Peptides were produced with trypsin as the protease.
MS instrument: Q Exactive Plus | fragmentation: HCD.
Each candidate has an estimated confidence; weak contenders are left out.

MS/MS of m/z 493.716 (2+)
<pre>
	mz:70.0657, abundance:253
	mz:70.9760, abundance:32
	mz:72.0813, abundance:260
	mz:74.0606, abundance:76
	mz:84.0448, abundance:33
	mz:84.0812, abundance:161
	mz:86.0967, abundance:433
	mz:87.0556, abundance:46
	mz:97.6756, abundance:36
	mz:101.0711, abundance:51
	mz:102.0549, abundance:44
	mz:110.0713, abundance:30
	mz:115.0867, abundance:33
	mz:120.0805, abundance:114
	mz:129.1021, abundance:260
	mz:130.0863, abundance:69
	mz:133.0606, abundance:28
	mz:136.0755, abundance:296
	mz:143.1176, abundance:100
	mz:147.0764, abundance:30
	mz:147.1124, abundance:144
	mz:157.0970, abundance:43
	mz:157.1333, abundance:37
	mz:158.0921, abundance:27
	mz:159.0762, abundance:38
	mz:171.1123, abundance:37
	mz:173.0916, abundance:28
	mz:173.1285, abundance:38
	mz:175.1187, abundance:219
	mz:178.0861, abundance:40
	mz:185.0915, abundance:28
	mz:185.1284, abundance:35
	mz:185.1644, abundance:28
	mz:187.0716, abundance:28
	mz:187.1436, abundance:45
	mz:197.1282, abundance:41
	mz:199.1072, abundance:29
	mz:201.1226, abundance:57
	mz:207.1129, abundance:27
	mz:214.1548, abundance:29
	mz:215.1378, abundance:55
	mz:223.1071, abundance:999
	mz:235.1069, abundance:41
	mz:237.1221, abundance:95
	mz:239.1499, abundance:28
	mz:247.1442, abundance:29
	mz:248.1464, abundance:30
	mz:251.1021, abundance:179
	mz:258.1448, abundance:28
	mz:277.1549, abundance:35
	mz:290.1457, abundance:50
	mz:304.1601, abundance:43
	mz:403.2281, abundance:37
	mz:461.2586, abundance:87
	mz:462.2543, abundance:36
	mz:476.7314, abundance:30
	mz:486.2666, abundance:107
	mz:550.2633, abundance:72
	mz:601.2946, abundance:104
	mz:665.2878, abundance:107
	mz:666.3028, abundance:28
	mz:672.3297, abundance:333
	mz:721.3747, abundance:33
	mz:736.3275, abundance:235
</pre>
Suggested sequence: SYADM(ox)LDR (confident, 99%)
Mods: oxidation on M5 | Molecular formula: C40H63N11O16S | Calculated monoisotopic mass: 985.4175 Da | Matched intensity: 54% | Bonds covered: 6 of 7 | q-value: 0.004 | Specificity: one end was not made by the enzyme | Residues whose order the peaks leave open: S1-Y2
Marked peaks:
86.10	Imm-L/I
136.08	Imm-Y
158.09	y1-NH3
159.08	int. AD-CO
175.12	y1
187.07	int. AD
207.11	int. YA-CO
223.11	a2
235.11	int. YA
251.10	b2
290.15	y2
403.23	y3
486.27	y4-CH4SO
550.26	y4
601.29	y5-CH4SO
665.29	y5
672.33	y6-CH4SO
736.33	y6